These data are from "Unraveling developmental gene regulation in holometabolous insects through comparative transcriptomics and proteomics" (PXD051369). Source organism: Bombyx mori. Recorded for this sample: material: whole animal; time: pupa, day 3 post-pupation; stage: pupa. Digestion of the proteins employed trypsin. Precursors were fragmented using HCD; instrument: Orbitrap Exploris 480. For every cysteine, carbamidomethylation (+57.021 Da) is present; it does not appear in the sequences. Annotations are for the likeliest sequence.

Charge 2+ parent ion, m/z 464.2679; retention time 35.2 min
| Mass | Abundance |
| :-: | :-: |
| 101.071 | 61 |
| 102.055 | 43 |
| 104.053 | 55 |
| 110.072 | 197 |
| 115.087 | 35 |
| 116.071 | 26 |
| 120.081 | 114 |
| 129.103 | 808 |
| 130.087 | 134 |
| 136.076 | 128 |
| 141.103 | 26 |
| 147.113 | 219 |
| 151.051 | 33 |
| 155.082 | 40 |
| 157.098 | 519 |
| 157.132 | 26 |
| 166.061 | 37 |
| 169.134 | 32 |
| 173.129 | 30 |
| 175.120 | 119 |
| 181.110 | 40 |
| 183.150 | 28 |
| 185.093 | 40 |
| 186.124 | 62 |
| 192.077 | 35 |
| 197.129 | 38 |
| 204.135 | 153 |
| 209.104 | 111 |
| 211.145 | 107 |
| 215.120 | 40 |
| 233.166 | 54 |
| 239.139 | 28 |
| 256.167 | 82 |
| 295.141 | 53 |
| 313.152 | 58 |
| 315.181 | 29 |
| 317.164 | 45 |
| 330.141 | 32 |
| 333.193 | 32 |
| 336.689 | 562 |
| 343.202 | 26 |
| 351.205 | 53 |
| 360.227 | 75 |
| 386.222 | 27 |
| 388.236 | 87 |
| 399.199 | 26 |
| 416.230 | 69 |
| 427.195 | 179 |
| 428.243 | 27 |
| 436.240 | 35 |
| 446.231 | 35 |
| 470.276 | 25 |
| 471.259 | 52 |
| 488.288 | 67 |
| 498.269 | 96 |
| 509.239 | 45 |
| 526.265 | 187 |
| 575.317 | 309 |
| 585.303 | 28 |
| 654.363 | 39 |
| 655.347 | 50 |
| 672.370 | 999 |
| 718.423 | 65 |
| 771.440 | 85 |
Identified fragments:
m/z 147.11: y1
m/z 360.23: y3
m/z 488.29: y4
m/z 575.32: y5
m/z 672.37: y6
m/z 336.69: y6^2
m/z 771.44: y7
m/z 386.22: y7^2
m/z 157.10: b2
m/z 256.17: b3
m/z 130.09: y1-NH3
m/z 343.20: y3-NH3
m/z 470.28: y4-H2O
m/z 471.26: y4-NH3
m/z 654.36: y6-H2O
m/z 655.35: y6-NH3
m/z 129.10: a2
m/z 169.13: int. VP-CO
m/z 185.09: int. PS
m/z 197.13: int. VP
m/z 295.14: int. PSQ-H2O
m/z 313.15: int. PSQ
m/z 330.14: int. SQN
m/z 427.20: int. PSQN
m/z 526.27: int. PSQNV
m/z 101.07: Q immonium
Top candidate: GVVPSQNVK (confidence 99%)
Mods: none
Formula: C40H70N12O13
Calculated mass: 926.5185 Da
Error: +2.9 ppm
Intensity explained: 68%
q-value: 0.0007